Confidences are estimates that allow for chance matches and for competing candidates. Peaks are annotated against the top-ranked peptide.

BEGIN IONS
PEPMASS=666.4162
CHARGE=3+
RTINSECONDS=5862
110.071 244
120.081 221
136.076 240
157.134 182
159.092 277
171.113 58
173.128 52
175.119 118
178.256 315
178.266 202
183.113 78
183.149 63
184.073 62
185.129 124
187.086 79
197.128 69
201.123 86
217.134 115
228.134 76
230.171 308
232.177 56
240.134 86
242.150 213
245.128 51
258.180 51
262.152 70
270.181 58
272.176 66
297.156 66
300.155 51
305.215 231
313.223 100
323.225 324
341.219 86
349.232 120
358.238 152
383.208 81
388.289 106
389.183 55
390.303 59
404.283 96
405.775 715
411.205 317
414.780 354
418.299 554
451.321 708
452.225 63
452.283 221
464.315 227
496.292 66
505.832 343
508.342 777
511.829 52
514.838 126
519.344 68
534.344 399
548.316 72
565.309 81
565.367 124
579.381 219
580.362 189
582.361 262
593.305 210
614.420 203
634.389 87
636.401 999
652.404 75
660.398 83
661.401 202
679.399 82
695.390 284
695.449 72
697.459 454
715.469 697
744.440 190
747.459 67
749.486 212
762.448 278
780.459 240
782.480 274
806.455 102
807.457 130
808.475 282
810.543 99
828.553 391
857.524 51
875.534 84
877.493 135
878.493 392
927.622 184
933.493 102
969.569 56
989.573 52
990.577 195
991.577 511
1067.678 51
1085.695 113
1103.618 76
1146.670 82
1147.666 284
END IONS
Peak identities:
451.321 → y1 +K(tmtpro)
508.342 → y2 +G
579.381 → y3 +A
636.401 → y4 +G
749.486 → y5 +L
969.569 → y7 +GY
418.299 → b1 +(tmtpro)-I
614.420 → b3 +PV
715.469 → b4 +T
828.553 → b5 +I
927.622 → b6 +V
1085.695 → b8 +TG
697.459 → b4-H2O
810.543 → b5-H2O
1067.678 → b8-H2O
390.303 → a1
242.150 → int. LGA
136.076 → immonium Y
305.215 → tag ion
Best match: (tmtpro)-IPVTIVTGYLGAGK(tmtpro) (confidence 0.99)
PTMs: a TMTpro tag on the N-terminus and a TMTpro tag on K14 | Elemental formula: C81[13C]14H159N17[15N]4O24 | Backbone bonds with an ion: 12 of 13 | Taxon: Mus musculus | Neutral mass: 1996.227 Da | Residues whose order the peaks leave open: P2-V3

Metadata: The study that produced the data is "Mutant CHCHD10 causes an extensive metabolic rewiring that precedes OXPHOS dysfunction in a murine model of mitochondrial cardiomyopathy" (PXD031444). The specimen is from Mus musculus. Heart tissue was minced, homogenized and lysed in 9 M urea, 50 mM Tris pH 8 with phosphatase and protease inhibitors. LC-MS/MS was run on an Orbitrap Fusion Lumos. Sample details: material: heart. Protease used: trypsin. Acquisition details: instrument Orbitrap Fusion Lumos, fragmentation HCD.